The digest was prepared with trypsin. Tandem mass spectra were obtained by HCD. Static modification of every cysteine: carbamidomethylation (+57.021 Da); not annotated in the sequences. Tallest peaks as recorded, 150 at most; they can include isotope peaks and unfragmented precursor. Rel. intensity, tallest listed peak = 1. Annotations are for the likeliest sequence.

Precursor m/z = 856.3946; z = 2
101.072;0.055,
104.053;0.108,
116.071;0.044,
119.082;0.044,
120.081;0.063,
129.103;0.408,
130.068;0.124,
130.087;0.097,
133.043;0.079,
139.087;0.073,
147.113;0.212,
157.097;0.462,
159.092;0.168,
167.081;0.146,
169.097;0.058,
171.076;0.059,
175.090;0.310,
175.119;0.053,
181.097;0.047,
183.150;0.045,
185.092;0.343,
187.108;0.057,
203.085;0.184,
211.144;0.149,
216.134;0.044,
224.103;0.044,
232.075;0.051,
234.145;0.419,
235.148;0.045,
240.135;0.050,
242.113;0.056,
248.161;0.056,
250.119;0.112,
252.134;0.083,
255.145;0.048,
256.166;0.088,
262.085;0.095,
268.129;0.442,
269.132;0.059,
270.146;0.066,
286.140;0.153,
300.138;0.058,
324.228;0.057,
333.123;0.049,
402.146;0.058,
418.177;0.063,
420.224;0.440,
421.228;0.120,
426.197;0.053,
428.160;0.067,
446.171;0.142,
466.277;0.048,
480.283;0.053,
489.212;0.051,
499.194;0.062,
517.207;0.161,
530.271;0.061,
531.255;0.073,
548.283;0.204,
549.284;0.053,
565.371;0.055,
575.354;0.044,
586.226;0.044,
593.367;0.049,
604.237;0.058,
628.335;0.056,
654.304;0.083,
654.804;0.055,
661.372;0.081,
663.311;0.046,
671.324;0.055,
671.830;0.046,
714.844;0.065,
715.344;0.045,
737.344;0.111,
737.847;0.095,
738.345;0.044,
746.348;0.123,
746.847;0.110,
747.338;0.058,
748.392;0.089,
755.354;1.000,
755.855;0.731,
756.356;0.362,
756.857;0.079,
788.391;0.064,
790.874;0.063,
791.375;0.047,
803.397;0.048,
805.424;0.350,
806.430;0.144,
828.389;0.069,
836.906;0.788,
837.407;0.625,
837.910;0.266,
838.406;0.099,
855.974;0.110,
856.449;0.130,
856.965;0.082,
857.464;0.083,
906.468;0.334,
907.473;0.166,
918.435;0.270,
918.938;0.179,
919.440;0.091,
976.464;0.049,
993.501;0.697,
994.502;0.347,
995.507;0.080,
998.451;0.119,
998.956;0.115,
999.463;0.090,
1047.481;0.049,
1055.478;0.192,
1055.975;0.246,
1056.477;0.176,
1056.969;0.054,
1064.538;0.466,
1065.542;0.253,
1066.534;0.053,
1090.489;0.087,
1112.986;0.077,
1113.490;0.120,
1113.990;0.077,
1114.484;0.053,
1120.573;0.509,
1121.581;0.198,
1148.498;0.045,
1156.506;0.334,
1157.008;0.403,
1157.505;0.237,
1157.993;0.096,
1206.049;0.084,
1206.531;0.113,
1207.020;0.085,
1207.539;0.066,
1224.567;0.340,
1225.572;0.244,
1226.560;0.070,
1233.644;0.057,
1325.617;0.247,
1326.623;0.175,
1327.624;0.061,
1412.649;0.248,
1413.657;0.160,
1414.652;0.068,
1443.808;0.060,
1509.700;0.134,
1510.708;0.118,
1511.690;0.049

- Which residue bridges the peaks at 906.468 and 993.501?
  The gap is 87.033, which matches serine (S), residue mass 87.032.

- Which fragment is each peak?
  m/z 147.113: y1 +K
m/z 234.145: y2 +S
m/z 420.224: y3 +W
m/z 548.283: y4 +Q
m/z 661.372: y5 +L
m/z 748.392: y6 +S
m/z 805.424: y7 +G
m/z 906.468: y8 +T
m/z 993.501: y9 +S
m/z 1064.538: y10 +A
m/z 1224.567: y11 +C
m/z 1325.617: y12 +T
m/z 663.311: y12^2+
m/z 1412.649: y13 +S
m/z 1509.700: y14 +P
m/z 755.354: y14^2+
m/z 790.874: y15^2+ +A
m/z 203.085: b2 +MA
m/z 300.138: b3 +P
m/z 129.103: y1-18
m/z 130.087: y1-17
m/z 216.134: y2-18
m/z 530.271: y4-18
m/z 531.255: y4-17
m/z 788.391: y7-17
m/z 654.304: y12-18^2+
m/z 746.348: y14-18^2+
m/z 175.090: a2
m/z 157.097: internal-PS-28
m/z 167.081: internal-PS-18
m/z 169.097: internal-AP
m/z 185.092: internal-PS
m/z 232.075: internal-CA
m/z 262.085: internal-TC
m/z 268.129: internal-PST-18
m/z 286.140: internal-PST
m/z 333.123: internal-TCA
m/z 446.171: internal-PSTC
m/z 517.207: internal-PSTCA
m/z 604.237: internal-PSTCAS
m/z 101.072: Q immonium
m/z 104.053: M immonium
m/z 133.043: C(cam) immonium
m/z 159.092: W immonium
m/z 235.148: y2 iso1
m/z 269.132: internal-PST-18 iso1
m/z 421.228: y3 iso1
m/z 549.284: y4 iso1
m/z 654.804: y12-18^2+ iso1
m/z 746.847: y14-18^2+ iso1
m/z 755.855: y14^2+ iso1
m/z 756.356: y14^2+ iso2
m/z 756.857: y14^2+ iso3
m/z 791.375: y15^2+ iso1
m/z 806.430: y7 iso1
m/z 907.473: y8 iso1
m/z 994.502: y9 iso1
m/z 995.507: y9 iso2
m/z 1065.542: y10 iso1
m/z 1225.572: y11 iso1
m/z 1326.623: y12 iso1
m/z 1327.624: y12 iso2
m/z 1413.657: y13 iso1
m/z 1414.652: y13 iso2
m/z 1510.708: y14 iso1

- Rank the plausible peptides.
  #1 MAPSTCASTGSLQWSK, 99%

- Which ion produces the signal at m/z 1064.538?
  The ion observed at m/z 1064.538 is y10. It represents the last 10 residues (ASTGSLQWSK), charge 1+.

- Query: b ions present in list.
  b2 and b3.

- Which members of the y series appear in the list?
  y1, y2, y3, y4, y5, y6, y7, y8, y9, y10, y11, y12, y13, y14 and y15.